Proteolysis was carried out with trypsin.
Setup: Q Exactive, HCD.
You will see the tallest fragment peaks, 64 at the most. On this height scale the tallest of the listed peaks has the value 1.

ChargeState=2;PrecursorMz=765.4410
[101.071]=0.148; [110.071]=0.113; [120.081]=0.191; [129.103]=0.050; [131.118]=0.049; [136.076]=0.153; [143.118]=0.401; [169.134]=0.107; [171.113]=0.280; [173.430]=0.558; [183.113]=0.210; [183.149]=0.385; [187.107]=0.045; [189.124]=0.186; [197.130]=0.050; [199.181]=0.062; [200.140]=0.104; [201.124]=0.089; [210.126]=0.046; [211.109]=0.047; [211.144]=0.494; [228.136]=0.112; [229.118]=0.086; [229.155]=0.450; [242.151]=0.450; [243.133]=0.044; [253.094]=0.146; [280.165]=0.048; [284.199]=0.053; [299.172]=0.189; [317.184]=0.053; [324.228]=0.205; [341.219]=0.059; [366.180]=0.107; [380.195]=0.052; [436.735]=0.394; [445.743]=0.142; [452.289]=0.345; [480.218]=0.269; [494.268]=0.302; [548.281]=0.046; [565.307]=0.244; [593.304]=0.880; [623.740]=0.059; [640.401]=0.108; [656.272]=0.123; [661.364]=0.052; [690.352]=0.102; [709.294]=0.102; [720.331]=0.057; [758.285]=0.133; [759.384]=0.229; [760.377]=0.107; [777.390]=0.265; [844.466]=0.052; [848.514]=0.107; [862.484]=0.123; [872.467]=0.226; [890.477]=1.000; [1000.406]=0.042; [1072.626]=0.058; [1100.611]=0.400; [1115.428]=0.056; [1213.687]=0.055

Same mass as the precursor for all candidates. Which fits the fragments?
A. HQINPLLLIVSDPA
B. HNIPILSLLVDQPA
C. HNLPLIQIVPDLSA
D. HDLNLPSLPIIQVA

Final answer: D, HDLNLPSLPIIQVA. The counts of b and y ions that match are 1 for A, 1 for B, 0 for C and 14 for D.

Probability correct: 99%
Annotation:
101.07  immonium Q
110.07  immonium H
171.11  y2-H2O
183.11  SL-H2O internal
183.15  LP-CO internal
189.12  y2
200.14  LN-CO internal
201.12  SL internal
211.14  LP internal
228.14  LN internal
229.12  DL internal
242.15  IQ internal
253.09  b2
299.17  y3-H2O
317.18  y3
324.23  LPI internal
341.22  LNL internal
366.18  b3
380.20  b7-H2O 2+
436.74  b8-H2O 2+
445.74  b8 2+
452.29  PIIQ internal
480.22  b4
494.27  b9 2+
565.31  a5
593.30  b5
640.40  y6
690.35  b6
759.38  b7-H2O
760.38  b7-NH3
777.39  b7
862.48  a8
872.47  b8-H2O
890.48  b8
1100.61  b10
1213.69  b11